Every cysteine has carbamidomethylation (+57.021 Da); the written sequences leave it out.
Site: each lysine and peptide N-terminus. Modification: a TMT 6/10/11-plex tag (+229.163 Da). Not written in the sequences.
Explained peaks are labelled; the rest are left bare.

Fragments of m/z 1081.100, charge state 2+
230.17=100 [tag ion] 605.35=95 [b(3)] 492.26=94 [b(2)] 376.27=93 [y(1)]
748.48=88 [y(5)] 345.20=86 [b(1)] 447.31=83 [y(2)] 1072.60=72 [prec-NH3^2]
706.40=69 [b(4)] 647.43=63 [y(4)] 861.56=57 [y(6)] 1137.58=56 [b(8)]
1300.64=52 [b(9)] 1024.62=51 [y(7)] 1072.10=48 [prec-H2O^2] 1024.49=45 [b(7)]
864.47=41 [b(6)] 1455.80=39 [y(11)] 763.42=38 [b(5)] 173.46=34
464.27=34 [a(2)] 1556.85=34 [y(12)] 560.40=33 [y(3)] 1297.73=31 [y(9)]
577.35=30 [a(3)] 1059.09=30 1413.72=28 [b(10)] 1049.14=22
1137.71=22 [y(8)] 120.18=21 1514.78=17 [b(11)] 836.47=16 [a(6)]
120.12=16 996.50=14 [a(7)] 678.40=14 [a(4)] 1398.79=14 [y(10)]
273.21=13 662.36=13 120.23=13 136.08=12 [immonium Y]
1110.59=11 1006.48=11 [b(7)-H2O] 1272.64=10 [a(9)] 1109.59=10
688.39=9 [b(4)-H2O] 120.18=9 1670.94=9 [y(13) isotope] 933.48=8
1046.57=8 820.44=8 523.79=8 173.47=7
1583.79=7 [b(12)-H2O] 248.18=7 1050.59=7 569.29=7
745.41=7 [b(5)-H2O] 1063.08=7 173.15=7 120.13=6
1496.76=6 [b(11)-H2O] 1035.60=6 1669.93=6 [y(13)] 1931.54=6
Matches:
  DFLTGTCLYLTSLAK [99%]
Modified residues: only the fixed ones | Molecular formula: C93[13C]8H163N19[15N]2O28S | Share of listed intensity explained: 85% | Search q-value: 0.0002 | Protein match: Mannose-1-phosphate guanyltransferase (CTHT_0042260, G0SAH0) | Precursor neutral mass: 2160.185 Da | Order not shown by the fragments: none

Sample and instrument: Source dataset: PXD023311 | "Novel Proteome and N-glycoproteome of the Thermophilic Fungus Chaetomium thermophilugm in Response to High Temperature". The sample comes from Thermochaetoides thermophila. Sample details: strain: CGMCC 3.17990; material: mycelium; medium: CCM medium; time: 3 days growth; temperature: 30, 50 and 55 °C mixed in one TMT set; fraction: 10. Digestion was done with trypsin. Mass spectrometer: Q Exactive Plus. Fragmentation method: HCD.